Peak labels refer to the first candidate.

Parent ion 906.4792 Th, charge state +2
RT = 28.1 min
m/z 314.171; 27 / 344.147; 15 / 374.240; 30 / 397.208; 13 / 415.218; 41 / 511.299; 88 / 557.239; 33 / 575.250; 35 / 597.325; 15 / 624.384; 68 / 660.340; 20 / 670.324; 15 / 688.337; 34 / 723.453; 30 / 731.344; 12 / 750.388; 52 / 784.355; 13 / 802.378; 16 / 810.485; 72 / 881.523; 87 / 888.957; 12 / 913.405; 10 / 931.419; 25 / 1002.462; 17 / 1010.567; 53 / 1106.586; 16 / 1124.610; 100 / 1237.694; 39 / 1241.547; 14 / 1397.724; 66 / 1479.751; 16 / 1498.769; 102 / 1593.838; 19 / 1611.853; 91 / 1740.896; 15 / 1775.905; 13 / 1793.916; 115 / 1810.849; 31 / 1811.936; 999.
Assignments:
374.240: y3
511.299: y4
624.384: y5
723.453: y6
810.485: y7
881.523: y8
1010.567: y9
1124.610: y10
1237.694: y11
1397.724: y12
1498.769: y13
1611.853: y14
1740.896: y15
314.171: b3
415.218: b4
575.250: b5
688.337: b6
802.378: b7
931.419: b8
1002.462: b9
1593.838: y14-18
397.208: b4-18
557.239: b5-18
670.324: b6-18
913.405: b8-18
660.340: a6
1811.936: p
Candidate: AELTC[Carbamidomethyl]LNEASVLHNLK
Chance of being right: 99%
Alternatives: n/a
Chemical formula: C77H130N22O26S
Calculated monoisotopic mass: 1810.9247 Da
Error: +10.5 ppm
Explained intensity: 87%
Bonds covered: 13 of 15
Precursor neutral mass: 1810.944 Da
Residues whose order the peaks leave open: N14-K16

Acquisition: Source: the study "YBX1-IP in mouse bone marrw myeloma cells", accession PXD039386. Material from Mus musculus was analysed. Cell lysis, YBX1 immunoprecipitation, SDS-PAGE, in-gel reduction (DTT), alkylation (iodoacetamide) and trypsin digestion, peptide extraction with acetonitrile/formic acid; LC-MS/MS on Q Exactive HF. The sample: material: bone marrow myeloma cells; treatment: immunoprecipitation with anti-YBX1 antibody; extract: YBX1 immunoprecipitate, in-gel trypsin digest. The proteins underwent trypsin digestion. Fragmentation: CID; instrument: Q Exactive HF.